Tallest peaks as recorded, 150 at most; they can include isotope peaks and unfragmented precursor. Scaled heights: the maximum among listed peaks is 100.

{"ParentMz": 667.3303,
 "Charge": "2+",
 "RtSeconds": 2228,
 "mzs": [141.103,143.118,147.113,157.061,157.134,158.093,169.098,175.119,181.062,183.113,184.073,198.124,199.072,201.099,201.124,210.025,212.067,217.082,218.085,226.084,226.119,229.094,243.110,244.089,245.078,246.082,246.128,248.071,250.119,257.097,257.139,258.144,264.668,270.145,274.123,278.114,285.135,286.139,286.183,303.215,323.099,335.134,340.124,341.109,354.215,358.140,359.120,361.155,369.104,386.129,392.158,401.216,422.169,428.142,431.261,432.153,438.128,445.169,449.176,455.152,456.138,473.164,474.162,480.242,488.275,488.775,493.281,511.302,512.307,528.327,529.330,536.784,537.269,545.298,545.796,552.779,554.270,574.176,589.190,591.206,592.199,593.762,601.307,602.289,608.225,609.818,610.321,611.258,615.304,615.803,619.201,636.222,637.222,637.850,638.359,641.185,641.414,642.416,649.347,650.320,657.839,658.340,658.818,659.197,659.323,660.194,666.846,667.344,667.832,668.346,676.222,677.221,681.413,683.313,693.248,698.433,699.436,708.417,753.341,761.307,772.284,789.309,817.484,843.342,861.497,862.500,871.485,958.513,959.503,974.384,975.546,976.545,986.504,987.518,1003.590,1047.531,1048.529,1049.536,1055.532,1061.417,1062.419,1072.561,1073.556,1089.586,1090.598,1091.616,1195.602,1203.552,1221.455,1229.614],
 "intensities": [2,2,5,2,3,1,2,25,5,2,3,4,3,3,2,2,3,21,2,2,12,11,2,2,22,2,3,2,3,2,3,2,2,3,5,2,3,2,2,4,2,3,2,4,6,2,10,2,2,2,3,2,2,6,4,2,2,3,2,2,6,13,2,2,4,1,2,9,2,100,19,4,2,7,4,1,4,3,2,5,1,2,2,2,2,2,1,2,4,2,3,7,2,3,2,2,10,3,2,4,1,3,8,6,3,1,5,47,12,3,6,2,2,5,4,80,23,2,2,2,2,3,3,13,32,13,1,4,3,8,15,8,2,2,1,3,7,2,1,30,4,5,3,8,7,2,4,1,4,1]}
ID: DENNYGIPQKR, confident
Monoisotopic mass: 1332.6422 Da | Bond coverage: 9 of 10 | Observed mass: 1332.646 Da | Order not fixed by the main ion series: P8-Q9
Fragment assignments: y1-NH3 at 158.09 | y1 at 175.12 | int PQ-CO at 198.12 | int NN-CO at 201.10 | a2 at 217.08 | a2 isotope at 218.09 | int PQ at 226.12 | int NN at 229.09 | b2 at 245.08 | b2 isotope at 246.08 | int NY-CO at 250.12 | int NY at 278.11 | y2-NH3 at 286.18 | y2 at 303.22 | int NYG at 335.13 | int ENN-H2O at 340.12 | b3-H2O at 341.11 | int PQK at 354.22 | int ENN at 358.14 | b3 at 359.12 | int NNY at 392.16 | a4 at 445.17 | b4-H2O at 455.15 | b4-NH3 at 456.14 | b4 at 473.16 | y8^2+ at 488.28 | y8^2+ isotope at 488.78 | y4-NH3 at 511.30 | y4-NH3 isotope at 512.31 | y4 at 528.33 | y4 isotope at 529.33 | y9-NH3^2+ at 536.78 | y9^2+ at 545.30 | y9^2+ isotope at 545.80 | y10-NH3^2+ at 601.31 | y10^2+ at 609.82 | y10^2+ isotope at 610.32 | b5-NH3 at 619.20 | b5 at 636.22 | b5 isotope at 637.22 | y5 at 641.41 | y5 isotope at 642.42 | parent-NH3^2+ at 658.82 | parent-NH3^2+ isotope at 659.32 | b6-NH3 at 676.22 | b6-NH3 isotope at 677.22 | y6-NH3 at 681.41 | b6 at 693.25 | y6 at 698.43 | y6 isotope at 699.44 | b7-NH3 at 789.31 | y7 at 861.50 | y7 isotope at 862.50 | y8-NH3 at 958.51 | y8 at 975.55 | y8 isotope at 976.55 | y9-NH3 at 1072.56 | y9-NH3 isotope at 1073.56 | y9 at 1089.59 | y9 isotope at 1090.60

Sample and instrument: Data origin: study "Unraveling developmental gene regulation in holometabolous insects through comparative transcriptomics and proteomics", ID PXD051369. The sample under study is from Bombyx mori. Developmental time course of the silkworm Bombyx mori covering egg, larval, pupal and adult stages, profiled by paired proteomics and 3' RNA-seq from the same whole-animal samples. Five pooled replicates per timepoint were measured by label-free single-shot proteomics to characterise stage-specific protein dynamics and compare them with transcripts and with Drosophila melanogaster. Sample details: material: whole animal; time: pupa, day 3 post-pupation; stage: pupa. Digested with trypsin. Setup: Orbitrap Exploris 480, HCD.